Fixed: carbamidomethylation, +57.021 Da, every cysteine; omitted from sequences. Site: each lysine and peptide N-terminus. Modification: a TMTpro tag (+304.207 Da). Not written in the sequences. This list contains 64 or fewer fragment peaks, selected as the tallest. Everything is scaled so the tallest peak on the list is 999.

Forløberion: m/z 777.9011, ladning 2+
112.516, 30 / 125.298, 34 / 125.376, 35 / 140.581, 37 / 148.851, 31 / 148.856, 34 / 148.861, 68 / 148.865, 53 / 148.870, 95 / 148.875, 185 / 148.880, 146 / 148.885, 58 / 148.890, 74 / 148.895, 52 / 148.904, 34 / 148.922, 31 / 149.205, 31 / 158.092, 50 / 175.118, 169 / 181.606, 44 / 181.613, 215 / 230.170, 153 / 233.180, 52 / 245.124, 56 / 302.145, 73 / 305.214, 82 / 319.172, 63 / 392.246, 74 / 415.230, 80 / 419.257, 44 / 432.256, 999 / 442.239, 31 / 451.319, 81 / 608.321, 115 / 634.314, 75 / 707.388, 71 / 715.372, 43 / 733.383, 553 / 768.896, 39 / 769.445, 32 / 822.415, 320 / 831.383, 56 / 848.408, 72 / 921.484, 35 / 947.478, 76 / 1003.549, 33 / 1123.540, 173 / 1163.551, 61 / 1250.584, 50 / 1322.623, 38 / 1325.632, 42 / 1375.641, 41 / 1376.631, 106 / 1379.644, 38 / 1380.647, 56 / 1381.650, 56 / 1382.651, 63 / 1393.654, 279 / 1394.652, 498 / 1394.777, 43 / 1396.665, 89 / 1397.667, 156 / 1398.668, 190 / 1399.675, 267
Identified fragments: 158.092 [y_1-NH3]; 175.118 [y_1]; 245.124 [y_2-NH3]; 302.145 [y_3-NH3]; 305.214 [intact tag]; 319.172 [y_3]; 392.246 [b_1]; 415.230 [y_4-NH3]; 432.256 [y_4]; 608.321 [b_3]; 634.314 [y_6]; 707.388 [b_4]; 715.372 [y_7-H2O]; 733.383 [y_7]; 768.896 [prec-H2O++]; 822.415 [b_5]; 831.383 [y_8-NH3]; 848.408 [y_8]; 921.484 [b_6]; 947.478 [y_9]; 1123.540 [b_8]; 1163.551 [y_11]
Shortlist:
  SSEVDVSDLGSR (confidence 99%)
Elemental formula: C57[13C]7H108N16[15N]2O26
Error: +1.2 ppm
Bonds covered: 8 of 11
Species: Homo sapiens
Order taken from the database: S2-E3, S7-D8, G10-S11

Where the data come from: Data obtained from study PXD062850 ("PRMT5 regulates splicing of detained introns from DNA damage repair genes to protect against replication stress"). The specimen is from Homo sapiens. Experimental condition: material: Merkel cell carcinoma cells. The enzyme used for digestion was trypsin. The peptide ions were fragmented by HCD; the mass spectrometer was Orbitrap Eclipse.